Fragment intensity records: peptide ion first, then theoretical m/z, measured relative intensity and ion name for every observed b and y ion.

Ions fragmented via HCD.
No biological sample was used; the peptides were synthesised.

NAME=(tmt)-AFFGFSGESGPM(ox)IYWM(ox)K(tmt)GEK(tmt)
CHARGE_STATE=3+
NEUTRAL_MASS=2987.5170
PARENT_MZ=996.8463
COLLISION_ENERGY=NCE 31
#m/z	интенсивность	отнесение
301.207	100	b1
376.276	80	y1
448.276	60	b2
460.302	20	y4++
562.340	60	y3
595.344	80	b3
626.860	40	y6++
652.366	40	b4
708.391	40	y7++
764.934	20	y8++
799.434	60	b5
886.466	40	b6
886.978	20	y10++
915.488	20	y11++
959.004	20	y12++
1072.530	80	b8
1159.562	60	b9
1197.597	20	y17++
1216.584	80	b10
1252.712	40	y6
1313.636	20	b11
$$$$

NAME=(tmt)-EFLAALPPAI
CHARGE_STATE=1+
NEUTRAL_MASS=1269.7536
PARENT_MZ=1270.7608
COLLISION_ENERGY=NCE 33
#m/z	интенсивность	отнесение
300.192	6	y3
359.213	7	b1
397.245	33	y4
506.281	11	b2
619.365	20	b3
690.402	44	b4
761.440	100	b5
874.524	46	b6
$$$$

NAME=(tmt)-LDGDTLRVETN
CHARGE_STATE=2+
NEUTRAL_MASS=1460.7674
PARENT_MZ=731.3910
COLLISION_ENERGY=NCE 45
#m/z	интенсивность	отнесение
133.061	31	y1
234.108	19	y2
343.254	36	b1
458.281	60	b2
500.785	14	b7++
515.303	16	b3
550.319	1	b8++
614.840	3	b9++
618.321	3	y5
630.330	100	b4
665.364	2	b10++
731.377	59	b5
832.452	16	y7
844.461	18	b6
1004.501	11	y9
1119.528	3	y10
$$$$

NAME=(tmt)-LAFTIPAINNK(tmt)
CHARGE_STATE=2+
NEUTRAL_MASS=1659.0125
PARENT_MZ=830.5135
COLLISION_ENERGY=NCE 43
#m/z	интенсивность	отнесение
343.254	97	b1
376.276	31	y1
414.291	100	b2
490.319	24	y2
561.360	77	b3
604.362	37	y3
662.407	88	b4
717.446	16	y4
775.492	26	b5
788.483	8	y5
885.536	61	y6
943.581	5	b7
998.620	5	y7
1099.667	3	y8
1246.736	2	y9
1317.773	2	y10
$$$$

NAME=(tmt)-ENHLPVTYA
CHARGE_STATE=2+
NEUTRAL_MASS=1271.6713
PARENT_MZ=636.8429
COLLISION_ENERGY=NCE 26
#m/z	интенсивность	отнесение
253.118	9	y2
354.166	11	y3
359.213	2	b1
362.203	32	b4++
410.729	20	b5++
460.264	54	b6++
473.256	3	b2
510.787	33	b7++
550.287	50	y5
592.319	12	b8++
610.315	32	b3
663.371	3	y6
723.399	100	b4
919.520	9	b6
1020.568	4	b7
$$$$

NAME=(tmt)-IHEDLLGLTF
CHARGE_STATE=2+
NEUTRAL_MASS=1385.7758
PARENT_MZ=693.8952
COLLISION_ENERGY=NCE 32
#m/z	интенсивность	отнесение
166.086	8	y1
267.134	29	y2
343.254	3	b1
419.237	75	b5++
475.779	20	b6++
480.313	4	b2
504.290	100	b7++
560.832	3	b8++
609.356	3	b3
611.356	4	b9++
724.383	14	b4
837.467	14	b5
950.551	12	b6
1007.572	22	b7
1120.656	7	b8
$$$$

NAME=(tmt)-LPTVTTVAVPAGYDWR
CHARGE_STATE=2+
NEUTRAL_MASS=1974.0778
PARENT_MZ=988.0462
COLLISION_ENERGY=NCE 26
#m/z	интенсивность	отнесение
175.119	6	y1
343.254	100	b1
361.198	92	y2
440.307	2	b2
476.225	2	y3
541.355	5	b3
640.423	12	b4
741.471	7	b5
816.923	7	y15++
842.518	7	b6
864.400	34	y7
941.587	11	b7
963.468	10	y8
1012.624	15	b8
1034.505	16	y9
1111.692	40	b9
1133.574	6	y10
1234.621	7	y11
1279.782	2	b11
1335.669	15	y12
1434.738	4	y13
1535.785	2	y14
1614.894	25	b14
1632.838	61	y15
1800.973	1	b15
$$$$

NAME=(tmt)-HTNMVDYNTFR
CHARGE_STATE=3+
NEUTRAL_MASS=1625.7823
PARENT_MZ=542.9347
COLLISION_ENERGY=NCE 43
#m/z	интенсивность	отнесение
175.119	31	y1
184.118	18	b1++
234.642	13	b2++
291.664	100	b3++
322.187	10	y2
357.184	6	b4++
367.229	54	b1
423.235	11	y3
468.277	23	b2
537.278	19	y4
582.320	56	b3
700.341	40	y5
713.360	13	b4
815.368	36	y6
914.437	9	y7
927.456	2	b6
1045.477	2	y8
$$$$

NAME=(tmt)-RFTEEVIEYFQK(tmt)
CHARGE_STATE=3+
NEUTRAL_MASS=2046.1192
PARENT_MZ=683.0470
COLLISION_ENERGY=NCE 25
#m/z	интенсивность	отнесение
252.671	4	y2++
317.697	2	b3++
326.205	12	y3++
376.276	32	y1
382.219	5	b4++
407.737	9	y4++
446.740	14	b5++
472.258	3	y5++
496.274	20	b6++
504.334	55	y2
528.800	4	y6++
552.816	40	b7++
617.337	100	b8++
634.387	1	b3
651.403	51	y3
698.869	74	b9++
772.403	44	b10++
814.466	40	y4
836.433	24	b11++
892.473	4	b5
943.509	25	y5
991.541	13	b6
1056.593	8	y6
1104.625	10	b7
1155.661	3	y7
1233.668	17	b8
1284.704	1	y8
1396.731	7	b9
1543.799	2	b10
$$$$

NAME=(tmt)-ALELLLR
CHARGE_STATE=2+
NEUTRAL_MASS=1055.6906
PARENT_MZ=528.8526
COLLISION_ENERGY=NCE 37
#m/z	интенсивность	отнесение
175.119	88	y1
288.203	5	y2
301.207	19	b1
401.287	4	y3
414.291	14	b2
514.371	27	y4
543.334	65	b3
643.414	9	y5
656.418	100	b4
756.498	19	y6
769.502	81	b5
882.586	21	b6
$$$$

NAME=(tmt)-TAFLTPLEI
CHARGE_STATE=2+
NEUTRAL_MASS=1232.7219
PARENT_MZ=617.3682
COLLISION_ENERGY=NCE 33
#m/z	интенсивность	отнесение
132.102	4	y1
261.145	7	y2
331.218	2	b1
374.229	1	y3
402.255	6	b2
471.281	19	y4
549.323	19	b3
572.329	2	y5
662.407	38	b4
763.455	100	b5
860.508	2	b6
973.592	15	b7
1102.635	5	b8
$$$$

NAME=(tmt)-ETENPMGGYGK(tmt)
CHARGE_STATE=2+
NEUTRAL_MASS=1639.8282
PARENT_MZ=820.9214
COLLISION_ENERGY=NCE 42
#m/z	интенсивность	отнесение
359.213	85	b1
376.276	55	y1
433.297	61	y2
460.260	53	b2
589.303	90	b3
596.361	23	y3
653.382	34	y4
703.346	100	b4
710.403	63	y5
800.399	20	b5
841.444	18	y6
931.439	7	b6
938.497	75	y7
1045.482	12	b8
1052.540	8	y8
1181.582	6	y9
$$$$

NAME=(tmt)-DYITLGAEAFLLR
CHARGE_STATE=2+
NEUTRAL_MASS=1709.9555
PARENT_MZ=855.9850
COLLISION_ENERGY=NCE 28
#m/z	интенсивность	отнесение
175.119	74	y1
288.203	10	y2
345.197	100	b1
401.287	8	y3
508.260	67	b2
548.355	4	y4
619.393	62	y5
621.345	87	b3
722.392	42	b4
748.435	6	y6
819.472	15	y7
835.476	63	b5
876.494	59	y8
892.498	16	b6
963.535	11	b7
989.578	20	y9
1090.625	49	y10
1092.578	30	b8
1163.615	16	b9
1203.710	18	y11
1310.683	10	b10
1366.773	21	y12
1423.767	6	b11
1536.851	5	b12
$$$$